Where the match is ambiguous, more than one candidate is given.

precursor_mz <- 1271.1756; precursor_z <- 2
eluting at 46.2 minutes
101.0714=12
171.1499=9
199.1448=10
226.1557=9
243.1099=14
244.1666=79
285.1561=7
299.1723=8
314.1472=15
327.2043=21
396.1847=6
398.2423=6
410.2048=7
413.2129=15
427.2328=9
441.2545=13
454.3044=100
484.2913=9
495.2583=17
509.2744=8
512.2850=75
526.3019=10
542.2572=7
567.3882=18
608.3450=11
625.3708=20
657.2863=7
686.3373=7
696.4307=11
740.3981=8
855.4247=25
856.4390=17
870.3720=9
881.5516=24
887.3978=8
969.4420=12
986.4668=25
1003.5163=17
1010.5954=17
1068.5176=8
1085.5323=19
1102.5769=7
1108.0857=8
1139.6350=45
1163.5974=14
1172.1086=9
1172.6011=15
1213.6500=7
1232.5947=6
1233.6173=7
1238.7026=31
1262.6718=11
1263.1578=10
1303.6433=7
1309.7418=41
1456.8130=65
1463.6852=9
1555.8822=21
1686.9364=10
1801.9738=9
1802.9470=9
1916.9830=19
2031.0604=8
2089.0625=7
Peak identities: 244.1666 [y2] | 454.3044 [y4] | 567.3882 [y5] | 696.4307 [y6] | 881.5516 [y8] | 1010.5954 [y9] | 1139.6350 [y10] | 1238.7026 [y11] | 1309.7418 [y12] | 1456.8130 [y13] | 1555.8822 [y14] | 1686.9364 [y15] | 1916.9830 [y17] | 1108.0857 [y20^2] | 1172.1086 [y21^2] | 199.1448 [b2] | 327.2043 [b3] | 512.2850 [b5] | 625.3708 [b6] | 740.3981 [b7] | 855.4247 [b8] | 986.4668 [b9] | 1085.5323 [b10] | 1232.5947 [b11] | 1303.6433 [b12] | 226.1557 [y2-H2O] | 1163.5974 [y21-NH3^2] | 495.2583 [b5-NH3] | 608.3450 [b6-NH3] | 969.4420 [b9-NH3] | 1068.5176 [b10-NH3] | 171.1499 [a2] | 484.2913 [a5] | 1262.6718 [precursor-NH3^2] | 243.1099 [internal QN] | 299.1723 [internal NAI] | 314.1472 [internal QNA] | 427.2328 [internal QNAI] | 101.0714 [Imm-Q] | 1172.6011 [y21^2 M+1]
Assignment: VVQNAIDDMVFAVEEGKEIPLPK
P(correct): 99%
Modifications: none
Theoretical neutral mass: 2540.3196 Da
Share of listed intensity explained: 80%
Cleavages seen: 17 of 22
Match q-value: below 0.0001
Organism: Methanococcus maripaludis
Observed mass: 2540.337 Da

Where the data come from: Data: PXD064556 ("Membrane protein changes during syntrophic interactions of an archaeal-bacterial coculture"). The study's record names Nitratidesulfovibrio vulgaris str. Hildenborough and Methanococcus maripaludis S2. Sample details: material: whole cells; medium: CCMA medium, anaerobic, 37 °C; time: stationary phase. The digesting enzyme was trypsin. Run on Orbitrap Exploris 480, fragmented with HCD.